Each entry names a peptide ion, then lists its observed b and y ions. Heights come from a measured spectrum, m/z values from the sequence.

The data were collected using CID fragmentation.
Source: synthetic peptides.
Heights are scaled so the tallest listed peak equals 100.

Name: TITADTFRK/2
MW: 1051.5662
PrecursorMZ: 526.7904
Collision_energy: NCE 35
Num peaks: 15
215.139 15 b2
303.214 2 y2
316.187 6 b3
333.682 4 y5++
369.201 7 y6++
419.725 100 y7++
450.282 4 y3
453.738 3 b8++
476.267 8 y8++
502.251 7 b5
551.330 25 y4
666.357 25 y5
737.394 23 y6
838.442 92 y7
906.468 6 b8

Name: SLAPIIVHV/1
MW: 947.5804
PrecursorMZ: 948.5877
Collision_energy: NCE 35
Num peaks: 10
354.214 13 y3
369.213 1 b4
467.298 15 y4
482.297 8 b5
580.382 1 y5
595.381 25 b6
677.434 62 y6
694.450 32 b7
748.472 21 y7
831.509 100 b8

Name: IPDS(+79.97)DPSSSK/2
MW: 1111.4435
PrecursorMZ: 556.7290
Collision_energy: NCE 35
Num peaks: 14
211.144 1 b2
234.145 1 y2
321.177 1 y3
326.171 2 b3
408.209 1 y4
451.661 25 y8++
493.169 2 b4
500.187 100 y9++
505.262 37 y5
608.196 21 b5
620.289 3 y6
787.287 2 y7
902.314 5 y8
999.367 5 y9